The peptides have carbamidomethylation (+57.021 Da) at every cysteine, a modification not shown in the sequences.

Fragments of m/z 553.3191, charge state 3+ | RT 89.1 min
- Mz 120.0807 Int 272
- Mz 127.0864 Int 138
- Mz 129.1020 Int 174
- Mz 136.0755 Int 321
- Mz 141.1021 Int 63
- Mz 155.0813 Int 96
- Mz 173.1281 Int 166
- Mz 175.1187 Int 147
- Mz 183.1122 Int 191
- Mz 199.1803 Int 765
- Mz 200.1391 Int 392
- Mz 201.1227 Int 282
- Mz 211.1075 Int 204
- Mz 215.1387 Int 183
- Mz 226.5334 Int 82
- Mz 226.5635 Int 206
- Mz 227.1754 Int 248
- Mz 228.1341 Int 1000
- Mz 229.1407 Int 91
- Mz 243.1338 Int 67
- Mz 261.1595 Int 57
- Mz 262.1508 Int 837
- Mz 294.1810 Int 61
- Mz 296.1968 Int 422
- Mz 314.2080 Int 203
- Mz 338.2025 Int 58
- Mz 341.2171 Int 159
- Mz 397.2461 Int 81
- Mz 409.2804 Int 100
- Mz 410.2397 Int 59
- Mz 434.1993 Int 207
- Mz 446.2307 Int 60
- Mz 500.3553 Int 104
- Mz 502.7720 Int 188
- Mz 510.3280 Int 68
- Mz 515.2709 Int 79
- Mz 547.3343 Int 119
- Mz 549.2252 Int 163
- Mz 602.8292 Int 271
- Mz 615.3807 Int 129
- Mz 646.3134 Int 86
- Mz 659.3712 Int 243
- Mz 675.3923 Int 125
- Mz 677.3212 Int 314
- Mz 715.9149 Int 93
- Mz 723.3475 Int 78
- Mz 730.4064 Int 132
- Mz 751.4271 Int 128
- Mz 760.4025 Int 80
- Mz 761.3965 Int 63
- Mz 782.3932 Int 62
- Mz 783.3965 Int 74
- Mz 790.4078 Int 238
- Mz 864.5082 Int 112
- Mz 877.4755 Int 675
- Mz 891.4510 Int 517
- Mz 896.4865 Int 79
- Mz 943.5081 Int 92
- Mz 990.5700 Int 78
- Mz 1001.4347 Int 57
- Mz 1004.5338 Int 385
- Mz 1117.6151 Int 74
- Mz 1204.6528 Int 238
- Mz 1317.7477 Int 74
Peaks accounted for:
mz,ion
173.1281,internal-LS-CO
175.1187,y1
183.1122,internal-LS-H2O
199.1803,internal-IL-CO
200.1391,a2
201.1227,internal-LS
211.1075,b2-NH3
215.1387,internal-LT
227.1754,internal-IL
228.1341,b2
262.1508,y2
296.1968,internal-ILS-H2O
314.2080,internal-ILS
341.2171,b3
434.1993,y4
446.2307,y8++
502.7720,y9++
549.2252,y5
602.8292,y11++
659.3712,y12++
677.3212,y6
715.9149,y13++
790.4078,y7
891.4510,y8
1004.5338,y9
1117.6151,y10
1204.6528,y11
1317.7477,y12
Proposed sequence: INILSILTIKDGDSR [0.99]
Theoretical neutral mass: 1656.9410 Da; Precursor error: -3.4 ppm; Share of listed intensity explained: 66%; Cleavages seen: 12 of 14; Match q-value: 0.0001; From protein: Mg/Co/Ni transporter MgtE with CBS domain (Ferpe_1501, H9UDH7); Stretches of unproven order: I1-N2, G12-D13

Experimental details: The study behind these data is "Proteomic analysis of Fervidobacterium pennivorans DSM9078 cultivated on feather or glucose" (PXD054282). The biological source of the sample is Fervidobacterium pennivorans DSM 9078. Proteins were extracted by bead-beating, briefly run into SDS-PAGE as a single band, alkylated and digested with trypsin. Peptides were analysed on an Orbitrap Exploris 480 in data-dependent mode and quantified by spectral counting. For digestion, trypsin was used. Note that the instrument was Orbitrap Exploris 480.